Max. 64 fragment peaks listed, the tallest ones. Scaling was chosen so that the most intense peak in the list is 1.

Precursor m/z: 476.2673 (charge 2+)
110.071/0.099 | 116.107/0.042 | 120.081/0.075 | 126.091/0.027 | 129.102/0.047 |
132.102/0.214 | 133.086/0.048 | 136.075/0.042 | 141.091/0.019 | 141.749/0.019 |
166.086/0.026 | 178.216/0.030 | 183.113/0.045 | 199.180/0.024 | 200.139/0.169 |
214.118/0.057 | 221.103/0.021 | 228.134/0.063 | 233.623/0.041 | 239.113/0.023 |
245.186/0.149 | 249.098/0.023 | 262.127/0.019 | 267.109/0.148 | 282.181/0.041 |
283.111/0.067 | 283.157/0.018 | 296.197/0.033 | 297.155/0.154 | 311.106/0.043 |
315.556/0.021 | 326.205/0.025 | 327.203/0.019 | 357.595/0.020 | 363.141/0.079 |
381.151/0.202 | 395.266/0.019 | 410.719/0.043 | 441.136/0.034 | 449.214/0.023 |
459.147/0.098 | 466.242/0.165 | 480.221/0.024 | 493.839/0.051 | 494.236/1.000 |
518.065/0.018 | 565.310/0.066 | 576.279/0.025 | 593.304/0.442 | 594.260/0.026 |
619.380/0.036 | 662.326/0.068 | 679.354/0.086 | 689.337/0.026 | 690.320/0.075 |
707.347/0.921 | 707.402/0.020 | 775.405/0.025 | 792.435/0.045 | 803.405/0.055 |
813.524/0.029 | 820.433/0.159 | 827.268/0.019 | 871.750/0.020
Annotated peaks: b4 (494.236), b6 (707.347), b5 (593.304), y1 (132.102), b3 (381.151), int NI-28 (200.139), a4 (466.242), b7 (820.433), b5^2+ (297.155), y2 (245.186), b2 (267.109), immonium H (110.071), a6 (679.354), b3-18 (363.141), b6-17 (690.320), a5 (565.310), int NI (228.134), int VN (214.118), b7-17 (803.405), a7 (792.435), b7^2+ (410.719), b6-18 (689.337), b5-17 (576.279), a2 (239.113), b2-18 (249.098), int NIV (327.203)
Proposed peptide: HENIVNLL
Match probability: 0.80
Could also be: HENLVNLI, 0.15
Observed mass: 950.520 Da

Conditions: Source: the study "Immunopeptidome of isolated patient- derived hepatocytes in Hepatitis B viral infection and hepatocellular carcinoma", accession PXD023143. This sample is of Homo sapiens origin. Recorded for this sample: extract: HLA-I bound peptides (immunoprecipitation). Peptides analyzed as is, no protease digest. Instrument: Orbitrap Fusion Lumos; fragmentation: HCD.